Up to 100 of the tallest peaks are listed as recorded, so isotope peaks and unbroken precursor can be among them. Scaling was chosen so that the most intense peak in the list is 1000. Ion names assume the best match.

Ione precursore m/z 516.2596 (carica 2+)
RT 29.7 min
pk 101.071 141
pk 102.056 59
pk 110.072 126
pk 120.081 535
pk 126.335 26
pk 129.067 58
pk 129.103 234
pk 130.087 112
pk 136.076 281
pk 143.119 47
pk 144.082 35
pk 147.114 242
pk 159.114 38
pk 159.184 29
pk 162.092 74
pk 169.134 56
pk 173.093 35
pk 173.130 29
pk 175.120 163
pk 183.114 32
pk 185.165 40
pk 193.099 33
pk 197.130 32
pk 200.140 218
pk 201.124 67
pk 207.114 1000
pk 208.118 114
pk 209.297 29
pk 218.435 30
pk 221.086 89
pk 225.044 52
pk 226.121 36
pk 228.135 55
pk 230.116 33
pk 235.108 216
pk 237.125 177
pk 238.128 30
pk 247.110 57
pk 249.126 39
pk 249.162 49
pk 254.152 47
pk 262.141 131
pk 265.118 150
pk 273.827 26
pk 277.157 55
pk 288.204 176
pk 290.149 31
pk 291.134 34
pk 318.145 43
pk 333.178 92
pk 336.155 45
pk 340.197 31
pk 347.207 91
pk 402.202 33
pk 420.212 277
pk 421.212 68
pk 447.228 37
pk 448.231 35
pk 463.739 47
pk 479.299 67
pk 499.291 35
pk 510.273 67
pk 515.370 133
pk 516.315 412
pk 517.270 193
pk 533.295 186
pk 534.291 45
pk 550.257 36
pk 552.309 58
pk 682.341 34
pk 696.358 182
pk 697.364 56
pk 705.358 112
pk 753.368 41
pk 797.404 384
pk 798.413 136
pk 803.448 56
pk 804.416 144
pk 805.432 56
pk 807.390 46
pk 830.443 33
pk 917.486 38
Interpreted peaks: y1 +K (147.11), y2 +D (262.14), y3 +A (333.18), y4 +S (420.21), y5 +I (533.30), y6 +Y (696.36), y7 +T (797.40), b2 +SF (235.11), b3 +T (336.16), y1-18 (129.10), y1-17 (130.09), y4-18 (402.20), y8-18(2+) (463.74), b3-18 (318.15), a2 (207.11), internal IS-28 (173.13), internal IS-18 (183.11), internal IS (201.12), internal TY-28 (237.13), internal TY-18 (247.11), internal FT (249.13), internal YI-28 (249.16), internal TY (265.12), internal YI (277.16), immonium F (120.08), immonium Y (136.08), a2 13C (208.12), internal TY-28 13C (238.13), y4 13C (421.21), y6 13C (697.36), y7 13C (798.41)
Putative peptide: SFTYISADK (confidence 0.99)
Mods: none
Mass error: +7.3 ppm
Matched intensity: 58%
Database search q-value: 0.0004
Taxon: Saccharomyces cerevisiae
Observed mass: 1030.505 Da
Residues the ladder does not order: S1-F2

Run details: The sample material stems from Saccharomyces cerevisiae. Sample details: material: mitochondria; genotype: wild type; method: Orbitrap Exploris 480, DDA positive mode. The peptides result from digestion with trypsin. Fragmentation was carried out by HCD.